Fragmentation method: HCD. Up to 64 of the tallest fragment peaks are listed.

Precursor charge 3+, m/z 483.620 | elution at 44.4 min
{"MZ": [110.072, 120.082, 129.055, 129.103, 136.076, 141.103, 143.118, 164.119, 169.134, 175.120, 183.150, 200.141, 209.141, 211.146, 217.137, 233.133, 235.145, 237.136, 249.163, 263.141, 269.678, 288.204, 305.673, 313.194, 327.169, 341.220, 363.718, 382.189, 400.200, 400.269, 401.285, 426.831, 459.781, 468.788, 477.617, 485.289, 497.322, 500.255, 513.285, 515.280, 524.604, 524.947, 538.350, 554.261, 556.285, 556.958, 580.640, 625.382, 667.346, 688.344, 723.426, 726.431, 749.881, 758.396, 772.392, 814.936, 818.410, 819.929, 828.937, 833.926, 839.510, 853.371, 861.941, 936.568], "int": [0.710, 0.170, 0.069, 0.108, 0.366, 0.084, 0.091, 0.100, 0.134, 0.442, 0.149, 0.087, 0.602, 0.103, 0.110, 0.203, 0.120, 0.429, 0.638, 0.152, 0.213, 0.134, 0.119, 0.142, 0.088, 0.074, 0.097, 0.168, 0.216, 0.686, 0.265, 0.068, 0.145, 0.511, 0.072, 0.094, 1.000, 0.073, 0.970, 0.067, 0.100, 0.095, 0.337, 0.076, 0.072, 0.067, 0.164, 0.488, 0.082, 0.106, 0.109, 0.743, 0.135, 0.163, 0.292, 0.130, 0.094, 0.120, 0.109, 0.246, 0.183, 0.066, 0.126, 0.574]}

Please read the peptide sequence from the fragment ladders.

Precursor m/z = 483.620, charge = 3+, neutral mass = 1447.838 Da.

y series | from C-terminus | start H2O + H+ (19.018):
y1 175.120: +156.102 = R
y2 288.204: +113.084 = L/I
y3 401.285: +113.081 = L/I
y4 538.350: +137.065 = H
y5 625.382: +87.032 = S
y6 726.431: +101.049 = T
y7 839.510: +113.079 = L/I
y8 936.568: +97.058 = P
The last y ion falls 512.28 short of MH+, which corresponds to a gap of unknown composition

Reading the b ions from the N-terminus, with a proton (1.007) as the start:
b2 237.136: +236.129 = a gap consistent with H + V
b3 400.200: +163.064 = Y
b4 513.285: +113.085 = L/I
b6 723.426: +210.141 = a gap consistent with L/I + P

Result: (236.129 Da)YLPLTSHLLR, incomplete where a mass is shown. I and L are not distinguished.

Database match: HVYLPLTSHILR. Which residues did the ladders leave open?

236.129: HV, 236.127 by calculation
Whole peptide: calculated 1447.830 Da, measured 1447.838.

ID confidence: 99%
What each peak is:
mz,ion
110.072,imm H
136.076,imm Y
175.120,y1
183.150,int. LP-CO
209.141,a2
211.146,int. LP
235.145,int. VY-CO
237.136,b2
263.141,int. VY
269.678,y4^2
288.204,y2
305.673,b5^2
313.194,y5^2
363.718,y6^2
382.189,b3-H2O
400.200,b3
401.285,y3
459.781,y8-H2O^2
468.788,y8^2
477.617,prec-H2O^3
485.289,a4
513.285,b4
538.350,y4
625.382,y5
723.426,b6
726.431,y6
839.510,y7
936.568,y8